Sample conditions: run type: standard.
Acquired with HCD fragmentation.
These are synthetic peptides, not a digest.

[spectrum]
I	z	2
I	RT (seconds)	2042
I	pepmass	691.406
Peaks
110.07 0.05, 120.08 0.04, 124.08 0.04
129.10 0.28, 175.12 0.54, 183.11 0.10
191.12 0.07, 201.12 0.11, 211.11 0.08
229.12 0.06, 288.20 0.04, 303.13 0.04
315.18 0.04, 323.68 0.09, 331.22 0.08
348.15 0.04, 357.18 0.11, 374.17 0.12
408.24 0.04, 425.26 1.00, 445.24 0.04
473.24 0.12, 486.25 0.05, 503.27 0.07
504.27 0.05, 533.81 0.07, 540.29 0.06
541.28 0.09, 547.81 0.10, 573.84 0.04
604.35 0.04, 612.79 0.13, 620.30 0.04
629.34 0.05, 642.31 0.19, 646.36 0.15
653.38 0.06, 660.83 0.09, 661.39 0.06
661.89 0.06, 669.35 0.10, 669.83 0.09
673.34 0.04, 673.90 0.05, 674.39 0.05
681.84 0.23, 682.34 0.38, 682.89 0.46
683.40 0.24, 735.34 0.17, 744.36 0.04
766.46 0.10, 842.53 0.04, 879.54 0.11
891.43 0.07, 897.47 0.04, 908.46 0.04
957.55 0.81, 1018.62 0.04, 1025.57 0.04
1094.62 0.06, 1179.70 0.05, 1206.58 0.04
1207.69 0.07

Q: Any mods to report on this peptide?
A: Negative.

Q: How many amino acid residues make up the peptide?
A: It contains 11 residues.

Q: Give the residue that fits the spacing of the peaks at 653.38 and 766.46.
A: The separation is 113.08, consistent with leucine or isoleucine (L/I) at residue mass 113.08.

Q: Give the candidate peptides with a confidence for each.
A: AFQRILIDHLR
Probability: 0.99

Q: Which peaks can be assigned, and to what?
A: 175.12 (y_1), 288.20 (y_2), 425.26 (y_3), 540.29 (y_4), 653.38 (y_5), 766.46 (y_6), 879.54 (y_7), 503.27 (b_4), 842.53 (b_7), 957.55 (b_8), 1094.62 (b_9), 547.81 (b_9++), 1207.69 (b_10), 604.35 (b_10++), 408.24 (y_3-NH3), 1018.62 (y_8-NH3), 573.84 (y_9-NH3++), 486.25 (b_4-NH3), 191.12 (a_2), 1179.70 (a_10), 682.89 (parent-NH3++), 201.12 (internal-ID-CO), 229.12 (internal-ID), 110.07 (immonium H), 120.08 (immonium F)

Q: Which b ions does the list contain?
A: b4, b7, b8, b9 and b10.

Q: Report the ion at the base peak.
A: The signal at m/z 425.26 corresponds to y_3, namely the last 3 residues (HLR), charge 1+.

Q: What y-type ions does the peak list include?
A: y1, y2, y3, y4, y5, y6 and y7.

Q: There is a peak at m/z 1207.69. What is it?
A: The peak at m/z 1207.69 is the ion b_10, which here means the first 10 residues (AFQRILIDHL), charge 1+.